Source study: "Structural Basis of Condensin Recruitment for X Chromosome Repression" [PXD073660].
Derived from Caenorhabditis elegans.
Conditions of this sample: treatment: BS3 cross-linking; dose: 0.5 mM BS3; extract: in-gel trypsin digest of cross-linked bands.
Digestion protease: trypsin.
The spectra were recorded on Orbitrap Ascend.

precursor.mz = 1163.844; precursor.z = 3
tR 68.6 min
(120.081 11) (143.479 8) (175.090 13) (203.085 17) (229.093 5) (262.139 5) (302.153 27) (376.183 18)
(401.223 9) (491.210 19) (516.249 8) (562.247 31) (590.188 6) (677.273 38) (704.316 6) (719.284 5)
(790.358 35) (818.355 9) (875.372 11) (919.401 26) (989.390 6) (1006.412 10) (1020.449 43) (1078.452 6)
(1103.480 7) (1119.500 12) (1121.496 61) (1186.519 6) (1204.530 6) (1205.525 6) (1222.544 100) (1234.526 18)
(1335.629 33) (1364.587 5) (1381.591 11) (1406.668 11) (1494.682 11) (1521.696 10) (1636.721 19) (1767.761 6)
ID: MAVVDGMNGMLDFLNNMDDALTTTELDADNDK
ID confidence: 99%
Intensity explained: 95%
Bond coverage: 27 of 31
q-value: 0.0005
Observed mass: 3488.510 Da
Order taken from the database: M1-A2, G6-M7, D31-K32
Ions assigned:
mz,ion
120.08,F immonium
175.09,a2
203.09,b2
229.09,NN internal
262.14,y2
302.15,b3
376.18,y3
401.22,b4
491.21,y4
516.25,b5
562.25,y5
677.27,y6
704.32,b7
790.36,y7
818.36,b8
875.37,b9
919.40,y8
989.39,b10-NH3
1006.41,b10
1020.45,y9
1103.48,y10-H2O
1119.50,b11
1121.50,y10
1204.53,y11-H2O
1205.53,y11-NH3
1222.54,y11
1234.53,b12
1335.63,y12
1381.59,b13
1406.67,y13
1494.68,b14
1521.70,y14
1636.72,y15
1767.76,y16